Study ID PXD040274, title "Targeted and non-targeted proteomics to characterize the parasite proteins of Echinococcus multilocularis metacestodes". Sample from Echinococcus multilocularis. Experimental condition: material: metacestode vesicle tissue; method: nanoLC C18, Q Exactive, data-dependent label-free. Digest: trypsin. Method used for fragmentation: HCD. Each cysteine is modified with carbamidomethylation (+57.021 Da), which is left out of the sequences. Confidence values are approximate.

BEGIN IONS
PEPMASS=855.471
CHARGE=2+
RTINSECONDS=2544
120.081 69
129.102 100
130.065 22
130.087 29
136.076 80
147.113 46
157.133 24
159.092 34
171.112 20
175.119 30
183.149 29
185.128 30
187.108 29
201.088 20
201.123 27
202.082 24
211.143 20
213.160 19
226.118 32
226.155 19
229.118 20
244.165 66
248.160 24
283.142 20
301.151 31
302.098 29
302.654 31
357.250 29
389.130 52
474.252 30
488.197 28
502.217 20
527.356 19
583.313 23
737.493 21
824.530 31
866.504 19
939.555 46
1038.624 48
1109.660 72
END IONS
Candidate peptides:
  VSGEDIAVDSPIGLLPK	almost certain
Elemental formula: C76H128N18O26
Theoretical neutral mass: 1708.9247 Da
Share of listed intensity explained: 51%
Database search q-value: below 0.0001
Precursor neutral mass: 1708.927 Da
Stretches of unproven order: V1-S2, G3-D5, P11-I12, G13-L14
Fragment assignments: 129.10 (y1-H2O); 1109.66 (y11); 244.17 (y2); 389.13 (internal-SGED); 1038.62 (y10); 147.11 (y1); 939.56 (y9); 226.12 (b3-H2O); 824.53 (y8); 302.10 (internal-GED); 187.11 (b2); 130.09 (y1-NH3); 357.25 (y3); 488.20 (b5); 737.49 (y7); 226.16 (y2-H2O); 527.36 (y5)